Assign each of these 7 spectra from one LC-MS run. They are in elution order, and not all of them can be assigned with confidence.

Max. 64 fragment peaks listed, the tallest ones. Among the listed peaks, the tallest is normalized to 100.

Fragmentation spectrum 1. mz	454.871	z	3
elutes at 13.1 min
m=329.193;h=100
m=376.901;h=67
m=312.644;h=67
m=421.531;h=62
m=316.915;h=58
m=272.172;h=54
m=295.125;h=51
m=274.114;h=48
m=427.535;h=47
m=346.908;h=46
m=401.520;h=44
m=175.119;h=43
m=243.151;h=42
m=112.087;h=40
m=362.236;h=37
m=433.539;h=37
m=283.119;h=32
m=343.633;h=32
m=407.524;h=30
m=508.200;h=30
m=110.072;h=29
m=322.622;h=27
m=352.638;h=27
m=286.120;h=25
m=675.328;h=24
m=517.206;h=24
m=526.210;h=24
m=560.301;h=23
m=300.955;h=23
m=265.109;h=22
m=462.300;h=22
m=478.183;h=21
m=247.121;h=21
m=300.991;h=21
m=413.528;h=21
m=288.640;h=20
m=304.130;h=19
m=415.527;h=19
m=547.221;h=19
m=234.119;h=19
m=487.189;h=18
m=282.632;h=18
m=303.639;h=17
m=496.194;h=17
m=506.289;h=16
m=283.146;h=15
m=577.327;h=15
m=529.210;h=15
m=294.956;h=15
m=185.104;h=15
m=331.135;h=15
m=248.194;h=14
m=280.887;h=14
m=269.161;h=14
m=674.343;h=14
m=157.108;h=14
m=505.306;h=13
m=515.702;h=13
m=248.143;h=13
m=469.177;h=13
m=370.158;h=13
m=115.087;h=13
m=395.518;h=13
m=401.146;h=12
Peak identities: 175.119: y1 +R | 272.172: y2 +P | 329.193: y3 +G | 243.151: y4++ +R | 312.644: y5++ +D[Cation:Al] | 370.158: y6++ +D | 362.236: b1 +[TMTpro]-G | 157.108: y1-H2O | 303.639: y5-H2O++ | 304.130: y5-NH3++ | 560.301: b3-CH4SO | 675.328: b4-CH4SO | 433.539: precursor-CH4SO+++ | 112.087: immonium R-NH3
Possible identities:
- [TMTpro]-GM[Oxidation]DDDRGPR, carrying an aluminium ion in place of three protons (+23.958 Da) at an undetermined site: fairly high, 90%
Source protein: Eukaryotic translation initiation factor 3 subunit A (EIF3A, Q14152)
Neutral mass: 1361.591 Da

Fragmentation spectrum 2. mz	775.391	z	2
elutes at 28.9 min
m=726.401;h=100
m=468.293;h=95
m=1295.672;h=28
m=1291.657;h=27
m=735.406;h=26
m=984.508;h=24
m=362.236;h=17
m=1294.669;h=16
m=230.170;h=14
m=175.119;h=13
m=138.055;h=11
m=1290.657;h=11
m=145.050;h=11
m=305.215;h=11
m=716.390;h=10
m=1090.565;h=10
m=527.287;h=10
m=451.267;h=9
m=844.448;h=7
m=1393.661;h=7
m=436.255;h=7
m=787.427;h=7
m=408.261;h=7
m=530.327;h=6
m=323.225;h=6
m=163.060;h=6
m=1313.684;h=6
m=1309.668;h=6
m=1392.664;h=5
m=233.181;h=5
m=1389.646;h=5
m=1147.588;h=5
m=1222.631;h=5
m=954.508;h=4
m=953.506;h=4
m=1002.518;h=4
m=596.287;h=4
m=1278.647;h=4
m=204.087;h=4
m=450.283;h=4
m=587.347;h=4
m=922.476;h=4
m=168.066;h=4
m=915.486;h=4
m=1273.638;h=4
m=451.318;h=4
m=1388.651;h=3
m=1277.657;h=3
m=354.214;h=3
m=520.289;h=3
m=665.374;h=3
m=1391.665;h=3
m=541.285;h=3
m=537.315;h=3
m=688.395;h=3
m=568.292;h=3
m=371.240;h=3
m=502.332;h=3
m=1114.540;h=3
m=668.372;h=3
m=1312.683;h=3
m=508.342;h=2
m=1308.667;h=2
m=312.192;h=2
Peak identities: 451.318: y1 +K[TMTpro] | 508.342: y2 +G | 668.372: y3 +C[Carbamidomethyl] | 953.506: y6 +PST | 436.255: b1 +[TMTpro]-M | 596.287: b2 +C[Carbamidomethyl] | 408.261: a1 | 568.292: a2 | 305.215: cleaved tag | 954.508: y6 isotope
Possible identities:
- [TMTpro]-MC[Carbamidomethyl]PSTC[Carbamidomethyl]GK[TMTpro] as its M+1 isotope: low, 55%
Neutral mass: 1548.767 Da (M+1 peak)

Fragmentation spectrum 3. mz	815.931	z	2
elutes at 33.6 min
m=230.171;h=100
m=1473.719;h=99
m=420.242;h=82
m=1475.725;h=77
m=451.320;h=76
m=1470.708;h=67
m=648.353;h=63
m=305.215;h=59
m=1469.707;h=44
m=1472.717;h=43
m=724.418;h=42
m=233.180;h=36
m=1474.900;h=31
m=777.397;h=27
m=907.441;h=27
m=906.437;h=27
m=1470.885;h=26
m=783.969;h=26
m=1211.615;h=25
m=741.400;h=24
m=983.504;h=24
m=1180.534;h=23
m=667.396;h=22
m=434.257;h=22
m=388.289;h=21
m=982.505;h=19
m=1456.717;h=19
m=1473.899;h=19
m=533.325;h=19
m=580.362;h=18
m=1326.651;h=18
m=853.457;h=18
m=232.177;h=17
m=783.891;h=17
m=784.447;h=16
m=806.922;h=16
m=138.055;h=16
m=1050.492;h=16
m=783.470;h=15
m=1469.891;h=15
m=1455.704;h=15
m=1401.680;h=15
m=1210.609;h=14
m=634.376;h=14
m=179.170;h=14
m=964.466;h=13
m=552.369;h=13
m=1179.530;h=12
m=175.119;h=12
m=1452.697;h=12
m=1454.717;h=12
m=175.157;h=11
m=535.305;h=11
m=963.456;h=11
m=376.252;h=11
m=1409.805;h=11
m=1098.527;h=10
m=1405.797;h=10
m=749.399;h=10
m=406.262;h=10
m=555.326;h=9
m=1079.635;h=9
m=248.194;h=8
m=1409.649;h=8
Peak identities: 451.320: y1 +K[TMTpro] | 580.362: y2 +E | 667.396: y3 +S | 724.418: y4 +G | 853.457: y5 +E | 982.505: y6 +E | 1210.609: y8 +LD | 420.242: b1 +[TMTpro]-D | 533.325: b2 +L | 648.353: b3 +D | 777.397: b4 +E | 906.437: b5 +E | 963.456: b6 +G | 1050.492: b7 +S | 1179.530: b8 +E | 749.399: a4 | 806.922: precursor-NH3++ | 305.215: cleaved tag | 907.441: b5 isotope | 964.466: b6 isotope | 983.504: y6 isotope | 1180.534: b8 isotope | 1211.615: y8 isotope
Possible identities:
- [TMTpro]-DLDEEGSEK[TMTpro] as its M+1 isotope: high, 99%
PTMs: a TMTpro tag on the N-terminus and a TMTpro tag on K9
Calculated monoisotopic mass: 1628.8390 Da
Backbone bonds with an ion: 8 of 8
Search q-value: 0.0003
Source protein: 17S U2 SnRNP complex component HTATSF1 (HTATSF1, O43719)
Location: 573-581
Neutral mass: 1629.847 Da (M+1 peak)

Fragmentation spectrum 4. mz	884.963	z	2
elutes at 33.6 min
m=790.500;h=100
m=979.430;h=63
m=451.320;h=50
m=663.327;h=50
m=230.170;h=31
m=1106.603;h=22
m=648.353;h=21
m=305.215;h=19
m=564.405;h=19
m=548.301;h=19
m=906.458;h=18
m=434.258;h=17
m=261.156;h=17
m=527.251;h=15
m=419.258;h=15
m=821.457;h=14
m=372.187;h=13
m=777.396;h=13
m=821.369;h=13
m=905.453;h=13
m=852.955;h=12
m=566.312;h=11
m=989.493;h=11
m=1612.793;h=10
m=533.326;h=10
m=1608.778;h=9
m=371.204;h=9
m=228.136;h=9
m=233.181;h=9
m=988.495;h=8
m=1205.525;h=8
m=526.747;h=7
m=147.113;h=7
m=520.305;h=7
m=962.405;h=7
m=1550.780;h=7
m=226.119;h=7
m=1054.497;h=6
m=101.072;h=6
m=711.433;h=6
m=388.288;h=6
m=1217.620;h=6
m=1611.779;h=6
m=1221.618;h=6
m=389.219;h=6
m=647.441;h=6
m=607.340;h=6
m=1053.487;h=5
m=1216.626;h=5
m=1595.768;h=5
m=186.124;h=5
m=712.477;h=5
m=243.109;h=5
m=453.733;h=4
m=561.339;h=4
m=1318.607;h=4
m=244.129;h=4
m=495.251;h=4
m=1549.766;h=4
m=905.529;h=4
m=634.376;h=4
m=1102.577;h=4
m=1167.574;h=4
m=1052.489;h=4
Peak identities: 451.320: y1 +K[TMTpro] | 564.405: y2 +L | 790.500: y4 +PE | 905.529: y5 +D | 1106.603: y7 +SN | 1221.618: y8 +N[Deamidated] | 419.258: b1 +[TMTpro]-N | 548.301: b2 +E | 663.327: b3 +N[Deamidated] | 979.430: b6 +SND | 1205.525: b8 +PE | 1318.607: b9 +L | 962.405: b6-NH3 | 520.305: a2 | 305.215: cleaved tag
Possible identities:
- [TMTpro]-NEN[Deamidated]SNDPELK[TMTpro]: high, 99%
PTMs: a TMTpro tag on the N-terminus, deamidation on N3 and a TMTpro tag on K10
Calculated monoisotopic mass: 1767.9136 Da
Backbone bonds with an ion: 7 of 9
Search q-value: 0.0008
Source protein: DnaJ homolog subfamily C member 10 (DNAJC10, Q8IXB1)
Location: 376-385
Neutral mass: 1767.911 Da

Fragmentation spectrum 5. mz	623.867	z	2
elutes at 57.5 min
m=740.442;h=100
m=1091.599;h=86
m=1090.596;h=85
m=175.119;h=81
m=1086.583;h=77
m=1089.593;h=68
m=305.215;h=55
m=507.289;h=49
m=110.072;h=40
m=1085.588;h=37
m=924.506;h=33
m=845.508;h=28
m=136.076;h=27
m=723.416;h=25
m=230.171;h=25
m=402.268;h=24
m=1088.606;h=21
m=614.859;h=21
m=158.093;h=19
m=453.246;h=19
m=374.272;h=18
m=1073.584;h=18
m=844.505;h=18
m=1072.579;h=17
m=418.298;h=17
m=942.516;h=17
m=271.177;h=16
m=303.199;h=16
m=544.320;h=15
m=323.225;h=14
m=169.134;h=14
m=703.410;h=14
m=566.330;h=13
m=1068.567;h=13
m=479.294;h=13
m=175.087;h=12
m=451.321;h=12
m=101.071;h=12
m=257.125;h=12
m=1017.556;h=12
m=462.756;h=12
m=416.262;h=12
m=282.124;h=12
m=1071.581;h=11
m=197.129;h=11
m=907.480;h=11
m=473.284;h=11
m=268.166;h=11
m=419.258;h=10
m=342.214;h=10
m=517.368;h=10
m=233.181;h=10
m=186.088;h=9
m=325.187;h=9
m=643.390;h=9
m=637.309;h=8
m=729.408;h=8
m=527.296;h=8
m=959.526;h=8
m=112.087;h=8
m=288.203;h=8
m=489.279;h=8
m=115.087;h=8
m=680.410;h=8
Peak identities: 175.119: y1 +R | 288.203: y2 +I | 416.262: y3 +Q | 473.284: y4 +G | 544.320: y5 +A | 643.390: y6 +V | 740.442: y7 +P | 507.289: b1 +[TMTpro]-W[Oxidation] | 703.410: b3 +PV | 959.526: b6 +AGQ | 158.093: y1-NH3 | 271.177: y2-NH3 | 527.296: y5-NH3 | 723.416: y7-NH3 | 479.294: a1 | 614.859: precursor-H2O++ | 257.125: int AGQ | 268.166: int PVA | 325.187: int PVAG | 453.246: int PVAGQ | 566.330: int PVAGQI | 101.071: immonium Q | 112.087: immonium R-NH3 | 305.215: cleaved tag
Possible identities:
- [TMTpro]-W[Oxidation]PVAGQIR: fairly high, 90%
PTMs: a TMTpro tag on the N-terminus and oxidation on W1
Calculated monoisotopic mass: 1245.7154 Da
Backbone bonds with an ion: 7 of 7
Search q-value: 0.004
Source protein: DNA-dependent protein kinase catalytic subunit (PRKDC, P78527)
Location: 2629-2636
Neutral mass: 1245.719 Da

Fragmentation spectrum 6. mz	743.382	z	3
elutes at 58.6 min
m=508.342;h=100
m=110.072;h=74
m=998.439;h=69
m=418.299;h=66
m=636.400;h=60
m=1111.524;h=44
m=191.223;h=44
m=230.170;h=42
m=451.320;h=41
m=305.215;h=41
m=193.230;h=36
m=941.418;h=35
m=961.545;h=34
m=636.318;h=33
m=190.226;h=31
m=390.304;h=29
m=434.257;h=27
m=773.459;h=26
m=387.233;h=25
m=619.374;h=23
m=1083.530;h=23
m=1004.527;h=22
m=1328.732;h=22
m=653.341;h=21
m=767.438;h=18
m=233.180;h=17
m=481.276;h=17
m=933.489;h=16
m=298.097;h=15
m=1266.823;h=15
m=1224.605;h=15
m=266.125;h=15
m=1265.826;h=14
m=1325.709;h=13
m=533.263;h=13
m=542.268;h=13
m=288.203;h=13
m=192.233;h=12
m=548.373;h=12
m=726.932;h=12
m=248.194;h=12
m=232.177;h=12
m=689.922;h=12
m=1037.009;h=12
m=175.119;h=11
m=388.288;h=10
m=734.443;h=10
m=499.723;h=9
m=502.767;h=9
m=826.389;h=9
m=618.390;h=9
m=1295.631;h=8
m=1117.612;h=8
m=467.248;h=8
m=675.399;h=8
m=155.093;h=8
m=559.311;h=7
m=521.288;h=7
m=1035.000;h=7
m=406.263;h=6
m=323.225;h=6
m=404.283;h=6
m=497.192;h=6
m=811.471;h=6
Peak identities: 451.320: y1 +K[TMTpro] | 508.342: y2 +G | 636.400: y3 +Q | 773.459: y4 +H | 387.233: y4++ | 933.489: y5 +C[Carbamidomethyl] | 467.248: y5++ | 1004.527: y6 +A | 502.767: y6++ | 1117.612: y7 +I | 559.311: y7++ | 434.257: b1 +[TMTpro]-E | 521.288: b2 +S | 636.318: b3 +D | 826.389: b4 +W[Trp->Kynurenin] | 941.418: b5 +D | 998.439: b6 +G | 1111.524: b7 +I | 1224.605: b8 +I | 618.390: y3-H2O | 619.374: y3-NH3 | 406.263: a1 | 1083.530: a7 | 266.125: int HQ | 298.097: int C[Carbamidomethyl]H | 497.192: int AC[Carbamidomethyl]HQ | 110.072: immonium H | 305.215: cleaved tag
Possible identities:
- [TMTpro]-ESDW[Trp->Kynurenin]DGIIAC[Carbamidomethyl]HQGK[TMTpro]: fairly high, 90%
PTMs: a TMTpro tag on the N-terminus, oxidation to kynurenine on W4, carbamidomethylation on C10 and a TMTpro tag on K14
Calculated monoisotopic mass: 2227.1189 Da
Backbone bonds with an ion: 13 of 13
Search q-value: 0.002
Source protein: WD repeat-containing protein 36 (WDR36, Q8NI36)
Location: 398-411
Neutral mass: 2227.124 Da

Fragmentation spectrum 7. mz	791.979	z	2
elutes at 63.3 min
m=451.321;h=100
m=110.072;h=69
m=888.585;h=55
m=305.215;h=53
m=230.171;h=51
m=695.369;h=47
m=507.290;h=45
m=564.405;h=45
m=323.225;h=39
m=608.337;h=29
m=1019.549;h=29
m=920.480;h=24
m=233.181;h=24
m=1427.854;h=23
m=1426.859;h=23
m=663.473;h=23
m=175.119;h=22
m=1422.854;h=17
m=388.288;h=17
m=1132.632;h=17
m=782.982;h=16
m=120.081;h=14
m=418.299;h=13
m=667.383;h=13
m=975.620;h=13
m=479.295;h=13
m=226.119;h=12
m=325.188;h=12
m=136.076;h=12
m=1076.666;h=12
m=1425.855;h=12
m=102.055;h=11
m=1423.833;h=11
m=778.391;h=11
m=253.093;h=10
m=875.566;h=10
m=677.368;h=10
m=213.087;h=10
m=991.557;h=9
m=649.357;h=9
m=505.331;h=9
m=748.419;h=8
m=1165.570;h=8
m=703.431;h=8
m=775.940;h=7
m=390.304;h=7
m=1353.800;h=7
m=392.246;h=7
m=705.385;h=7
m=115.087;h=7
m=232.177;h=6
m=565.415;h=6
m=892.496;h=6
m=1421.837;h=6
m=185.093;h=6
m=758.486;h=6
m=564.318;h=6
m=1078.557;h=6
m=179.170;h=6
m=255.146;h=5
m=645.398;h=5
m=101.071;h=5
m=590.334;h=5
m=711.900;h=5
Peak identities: 451.321: y1 +K[TMTpro] | 564.405: y2 +I | 663.473: y3 +V | 888.585: y5 +PQ | 975.620: y6 +S | 1076.666: y7 +T | 507.290: b1 +[TMTpro]-W[Oxidation] | 608.337: b2 +T | 695.369: b3 +S | 920.480: b5 +PQ | 1019.549: b6 +V | 1132.632: b7 +I | 479.295: a1 | 991.557: a6 | 185.093: int SP | 226.119: int PQ | 325.188: int PQV | 101.071: immonium Q | 305.215: cleaved tag
Possible identities:
- [TMTpro]-W[Oxidation]TSPQVIK[TMTpro]: fairly high, 90%
PTMs: a TMTpro tag on the N-terminus, oxidation on W1 and a TMTpro tag on K8
Calculated monoisotopic mass: 1581.9376 Da
Backbone bonds with an ion: 6 of 7
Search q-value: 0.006
Source protein: Delta-1-pyrroline-5-carboxylate dehydrogenase, mitochondrial (ALDH4A1, P30038)
Location: 541-548
Neutral mass: 1581.943 Da

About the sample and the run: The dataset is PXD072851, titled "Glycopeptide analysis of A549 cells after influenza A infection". The sample: organism: Homo sapiens; influenza A virus; strain: A549; material: cells; fraction: F13. The protease here was trypsin. Tandem mass spectra were obtained by HCD.